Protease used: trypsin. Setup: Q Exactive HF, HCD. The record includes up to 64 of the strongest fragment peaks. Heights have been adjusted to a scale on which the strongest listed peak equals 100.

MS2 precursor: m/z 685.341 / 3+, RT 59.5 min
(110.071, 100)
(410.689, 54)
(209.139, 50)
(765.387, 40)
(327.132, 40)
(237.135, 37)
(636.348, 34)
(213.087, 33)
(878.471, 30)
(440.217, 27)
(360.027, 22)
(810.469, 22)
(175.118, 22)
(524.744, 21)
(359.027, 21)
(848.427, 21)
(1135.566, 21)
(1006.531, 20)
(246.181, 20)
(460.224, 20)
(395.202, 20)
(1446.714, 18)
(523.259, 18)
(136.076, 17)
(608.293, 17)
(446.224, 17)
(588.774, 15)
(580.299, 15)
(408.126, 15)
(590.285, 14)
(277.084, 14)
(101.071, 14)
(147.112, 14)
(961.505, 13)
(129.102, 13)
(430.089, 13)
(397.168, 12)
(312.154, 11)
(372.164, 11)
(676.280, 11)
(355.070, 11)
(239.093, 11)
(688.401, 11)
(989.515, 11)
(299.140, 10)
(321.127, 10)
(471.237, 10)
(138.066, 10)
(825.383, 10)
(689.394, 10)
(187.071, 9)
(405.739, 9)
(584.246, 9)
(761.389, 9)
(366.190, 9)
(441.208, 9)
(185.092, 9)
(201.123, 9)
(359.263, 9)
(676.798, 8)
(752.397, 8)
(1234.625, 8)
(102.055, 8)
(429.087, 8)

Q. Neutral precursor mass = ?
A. Applying (m/z − 1.00728) × 3 yields 2053.001 Da.

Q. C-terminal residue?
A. Arginine (R).

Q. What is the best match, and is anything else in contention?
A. HVFSHPDVEQLELQGYR 0.99

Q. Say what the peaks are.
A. 110.071 = immonium H | 410.689 = b7^2+ | 209.139 = a2 | 765.387 = y6 | 237.135 = b2 | 636.348 = y5 | 213.087 = int PD | 878.471 = y7 | 175.118 = y1 | 524.744 = b9^2+ | 1135.566 = y9 | 1006.531 = y8 | 460.224 = b8^2+ | 395.202 = y3 | 1446.714 = y12 | 523.259 = y4 | 136.076 = immonium Y | 608.293 = b5 | 588.774 = b10^2+ | 580.299 = a5 | 590.285 = b5-H2O | 101.071 = immonium Q | 312.154 = int PDV | 372.164 = int FSH | 989.515 = y8-NH3 | 471.237 = b4 | 366.190 = b3-H2O | 185.092 = int PD-CO | 1234.625 = y10 | 102.055 = immonium E

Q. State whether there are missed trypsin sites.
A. Zero.

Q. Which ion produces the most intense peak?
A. Peak m/z 110.071 -> immonium H: the immonium ion of histidine.